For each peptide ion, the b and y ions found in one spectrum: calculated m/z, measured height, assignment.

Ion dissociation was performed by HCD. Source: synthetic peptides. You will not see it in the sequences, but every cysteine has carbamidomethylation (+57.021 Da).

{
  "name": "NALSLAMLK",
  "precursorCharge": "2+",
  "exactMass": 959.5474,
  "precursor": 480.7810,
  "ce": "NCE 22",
  "masses": [147.113, 186.087, 260.197, 299.171, 386.203, 388.241, 391.237, 423.760, 462.274, 570.325, 575.359, 662.391, 775.475, 846.512],
  "heights": [5, 49, 5, 34, 6, 3, 5, 2, 13, 1, 16, 98, 100, 7],
  "ann": ["y(1)", "b(2)", "y(2)", "b(3)", "b(4)", "y(7)^2", "y(3)", "y(8)^2", "y(4)", "b(6)", "y(5)", "y(6)", "y(7)", "y(8)"]
}

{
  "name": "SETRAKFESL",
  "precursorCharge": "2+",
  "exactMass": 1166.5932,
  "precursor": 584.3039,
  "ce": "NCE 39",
  "masses": [132.102, 217.082, 219.134, 318.130, 410.719, 474.231, 475.241, 476.267, 518.757, 545.268, 673.363, 820.431, 850.478, 949.474, 951.526, 1036.506],
  "heights": [49, 57, 71, 3, 37, 36, 26, 8, 18, 27, 100, 48, 3, 40, 18, 6],
  "ann": ["y(1)", "b(2)", "y(2)", "b(3)", "b(7)^2", "b(4)", "b(8)^2", "y(8)^2", "b(9)^2", "b(5)", "b(6)", "b(7)", "y(7)", "b(8)", "y(8)", "b(9)"]
}

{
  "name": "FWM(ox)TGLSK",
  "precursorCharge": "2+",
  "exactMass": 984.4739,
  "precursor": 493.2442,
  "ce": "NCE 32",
  "masses": [147.113, 234.145, 334.155, 347.229, 404.250, 419.710, 481.190, 505.298, 652.333, 838.413],
  "heights": [12, 27, 22, 6, 17, 17, 4, 44, 100, 37],
  "ann": ["y(1)", "y(2)", "b(2)", "y(3)", "y(4)", "y(7)^2", "b(3)", "y(5)", "y(6)", "y(7)"]
}